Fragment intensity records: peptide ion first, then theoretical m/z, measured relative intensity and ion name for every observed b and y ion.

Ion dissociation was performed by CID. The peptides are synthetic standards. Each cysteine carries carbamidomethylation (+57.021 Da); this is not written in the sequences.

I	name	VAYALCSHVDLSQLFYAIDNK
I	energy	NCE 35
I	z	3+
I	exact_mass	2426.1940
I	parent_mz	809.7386
mass  Intensity  Ion
261.156  5  y2
334.176  4  b3
376.183  22  y3
405.213  2  b4
435.721  3  y7^2
451.713  3  b8^2
489.267  20  y4
492.263  4  y8^2
501.247  2  b9^2
518.297  4  b5
556.293  3  y9^2
558.761  7  b10^2
560.304  29  y5
599.809  4  y10^2
615.303  29  b11^2
656.351  6  y11^2
658.819  9  b12^2
678.328  8  b6
713.864  27  y12^2
723.367  100  y6
763.398  2  y13^2
765.360  17  b7
779.390  97  b14^2
831.928  1  y14^2
852.924  42  b15^2
870.436  58  y7
875.444  4  y15^2
902.419  4  b8
934.456  51  b16^2
955.459  8  y16^2
969.975  62  b17^2
983.520  21  y8
1001.487  2  b9
1012.001  16  y17^2
1026.517  55  b18^2
1047.520  12  y18^2
1084.030  11  b19^2
1111.578  9  y9
1116.514  9  b10
1129.052  18  y19^2
1141.052  11  b20^2
1164.570  2  y20^2
1198.610  8  y10
1229.598  15  b11
1316.630  5  b12
1426.721  5  y12
1444.689  5  b13
$$$$

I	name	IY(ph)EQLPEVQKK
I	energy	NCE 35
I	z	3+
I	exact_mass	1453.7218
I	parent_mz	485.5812
mass  Intensity  Ion
147.113  2  y1
251.671  2  y4^2
275.208  2  y2
357.121  16  b2
364.719  100  y6^2
403.266  4  y3
421.261  6  y7^2
502.335  13  y4
549.811  11  y9^2
614.222  71  b4
631.377  13  y5
671.326  31  y10^2
727.306  29  b5
728.430  81  y6
824.359  2  b6
953.402  1  b7
$$$$

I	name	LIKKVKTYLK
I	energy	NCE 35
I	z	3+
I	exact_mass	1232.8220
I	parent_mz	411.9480
mass  Intensity  Ion
147.113  2  y1
227.175  5  b2
242.186  3  b4^2
260.197  1  y2
326.705  2  y5^2
355.270  1  b3
355.768  10  b6^2
376.239  3  y6^2
406.292  14  b7^2
423.260  3  y3
440.287  10  y7^2
483.365  2  b4
487.823  3  b8^2
504.334  100  y8^2
524.308  7  y4
544.366  17  b9^2
560.876  31  y9^2
582.434  2  b5
652.403  2  y5
751.471  2  y6
879.566  5  y7
$$$$

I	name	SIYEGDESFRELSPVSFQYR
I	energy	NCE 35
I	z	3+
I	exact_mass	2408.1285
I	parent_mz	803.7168
mass  Intensity  Ion
338.182  2  y2
364.187  2  b3
448.735  30  y7^2
466.241  5  y3
492.251  17  y8^2
493.229  5  b4
548.793  1  y9^2
592.765  4  b10^2
613.309  16  y4
657.286  27  b11^2
665.278  2  b6
691.365  10  y11^2
700.341  48  y5
713.828  31  b12^2
757.344  78  b13^2
764.899  4  y12^2
794.320  2  b7
799.410  1  y6
855.404  13  b15^2
872.936  3  y14^2
881.352  3  b8
896.462  100  y7
898.921  19  b16^2
930.450  6  y15^2
958.961  38  y16^2
972.455  1  b17^2
983.495  54  y8
1023.482  29  y17^2
1028.421  3  b9
1036.484  5  b18^2
1096.579  13  y9
1105.013  77  y18^2
1118.016  3  b19^2
1184.522  2  b10
1225.621  1  y10
1313.564  8  b11
1426.649  7  b12
1513.681  15  b13
$$$$

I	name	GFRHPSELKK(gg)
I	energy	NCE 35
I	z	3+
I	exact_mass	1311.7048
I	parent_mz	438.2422
mass  Intensity  Ion
249.632  5  b4^2
261.156  7  y1
298.159  1  b5^2
341.675  14  b6^2
361.198  6  b3
389.251  3  y2
406.196  6  b7^2
408.235  100  y6^2
462.738  4  b8^2
498.257  69  b4
502.335  6  y3
526.785  5  b9^2
554.815  6  y8^2
628.349  4  y9^2
631.377  13  y4
718.409  8  y5
815.462  3  y6
924.469  2  b8
$$$$

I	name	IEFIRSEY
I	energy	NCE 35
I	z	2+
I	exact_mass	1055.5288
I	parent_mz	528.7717
mass  Intensity  Ion
182.081  39  y1
243.134  17  b2
311.124  22  y2
373.713  2  b6^2
390.202  3  b3
398.156  2  y3
407.708  2  y6^2
438.235  28  b7^2
472.230  1  y7^2
503.286  3  b4
554.257  5  y4
659.388  2  b5
667.341  5  y5
746.420  83  b6
814.409  31  y6
875.462  100  b7
943.452  2  y7
$$$$

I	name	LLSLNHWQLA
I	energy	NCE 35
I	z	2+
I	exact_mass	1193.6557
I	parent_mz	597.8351
mass  Intensity  Ion
203.139  11  y2
227.175  9  b2
314.207  5  b3
327.672  1  y5^2
331.198  1  y3
339.700  1  b6^2
384.693  1  y6^2
427.292  3  b4
432.740  2  b7^2
441.235  4  y7^2
484.751  24  y8^2
496.769  46  b8^2
517.277  6  y4
541.334  14  b5
553.311  100  b9^2
654.336  4  y5
678.393  4  b6
768.379  6  y6
864.473  8  b7
881.463  4  y7
968.495  25  y8
992.531  52  b8
1081.579  1  y9
$$$$

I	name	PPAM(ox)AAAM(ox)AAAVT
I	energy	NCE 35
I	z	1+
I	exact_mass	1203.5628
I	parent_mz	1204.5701
mass  Intensity  Ion
413.185  3  b4
484.222  3  b5
555.260  5  b6
626.297  7  b7
650.318  1  y7
721.355  1  y8
773.332  5  b8
792.392  2  y9
844.369  7  b9
915.406  15  b10
986.443  28  b11
1085.512  100  b12
$$$$

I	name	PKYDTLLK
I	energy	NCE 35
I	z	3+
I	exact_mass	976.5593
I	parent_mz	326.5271
mass  Intensity  Ion
147.113  35  y1
187.144  18  y3^2
226.155  12  b2
237.668  15  y4^2
252.626  100  b4^2
260.197  82  y2
295.181  6  y5^2
303.150  18  b5^2
359.692  26  b6^2
373.281  53  y3
376.713  12  y6^2
389.218  12  b3
416.234  24  b7^2
440.761  35  y7^2
474.329  59  y4
504.245  18  b4
605.293  6  b5
718.377  6  b6
$$$$

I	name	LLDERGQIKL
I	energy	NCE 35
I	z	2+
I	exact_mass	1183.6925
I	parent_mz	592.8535
mass  Intensity  Ion
227.175  7  b2
260.197  15  y2
279.684  3  y5^2
314.177  1  b5^2
342.202  15  b3
342.687  2  b6^2
357.735  2  y6^2
373.281  9  y3
406.717  2  b7^2
422.256  85  y7^2
463.259  4  b8^2
471.245  11  b4
479.769  41  y8^2
501.340  2  y4
527.306  71  b9^2
536.311  64  y9^2
558.361  5  y5
627.346  4  b5
684.367  2  b6
714.462  6  y6
812.426  31  b7
843.505  7  y7
925.510  100  b8
958.532  12  y8
1053.605  4  b9
$$$$

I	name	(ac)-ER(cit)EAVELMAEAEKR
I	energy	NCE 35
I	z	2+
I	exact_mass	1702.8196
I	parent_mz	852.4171
mass  Intensity  Ion
303.214  10  y2
329.146  1  b2
417.711  2  y7^2
458.188  12  b3
501.234  1  b8^2
503.294  15  y4
529.225  21  b4
538.774  4  y9^2
623.827  8  y11^2
628.294  18  b5
632.336  14  y5
688.348  27  y12^2
701.314  5  b12^2
703.373  20  y6
757.336  5  b6
765.361  7  b13^2
766.891  29  y13^2
834.414  100  y7
870.420  9  b7
947.498  20  y8
1001.461  7  b8
1072.498  2  b9
1076.541  44  y9
1175.609  17  y10
1201.541  2  b10
1246.646  18  y11
1272.578  4  b11
1375.689  5  y12
1401.620  4  b12
$$$$

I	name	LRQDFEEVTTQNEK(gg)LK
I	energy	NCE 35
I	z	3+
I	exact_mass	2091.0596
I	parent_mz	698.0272
mass  Intensity  Ion
260.197  10  y2
270.192  6  b2
316.192  1  y4^2
373.214  2  y5^2
395.198  5  b6^2
398.251  4  b3
437.243  7  y6^2
459.719  26  b7^2
487.767  29  y7^2
502.335  34  y3
509.254  44  b8^2
513.278  17  b4
538.291  44  y8^2
559.777  57  b9^2
587.825  20  y9^2
610.301  11  b10^2
631.377  37  y4
652.346  12  y10^2
660.346  91  b5
674.331  23  b11^2
716.868  3  y11^2
731.352  14  b12^2
745.420  100  y5
789.389  29  b6
790.402  21  y12^2
795.873  13  b13^2
847.915  1  y13^2
873.479  63  y6
911.945  5  y14^2
916.942  16  b14^2
918.432  84  b7
973.484  60  b15^2
974.527  90  y7
989.995  6  y15^2
1017.500  81  b8
1075.574  62  y8
1118.548  24  b9
1174.643  5  y9
1219.595  8  b10
1347.654  4  b11
$$$$

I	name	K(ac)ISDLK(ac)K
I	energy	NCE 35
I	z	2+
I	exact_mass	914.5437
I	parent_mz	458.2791
mass  Intensity  Ion
147.113  3  y1
284.197  22  b2
317.218  3  y2
371.229  4  b3
373.226  1  y6^2
385.226  1  b6^2
430.302  25  y3
486.256  5  b4
545.329  5  y4
599.340  2  b5
632.361  100  y5
745.445  4  y6
769.445  7  b6
$$$$

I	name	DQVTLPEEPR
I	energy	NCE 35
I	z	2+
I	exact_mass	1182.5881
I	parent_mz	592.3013
mass  Intensity  Ion
244.093  18  b2
272.172  5  y2
343.161  12  b3
401.214  2  y3
444.209  10  b4
530.257  1  y4
557.293  26  b5
627.310  100  y5
740.394  17  y6
841.441  40  y7
912.431  3  b8
940.510  16  y8
$$$$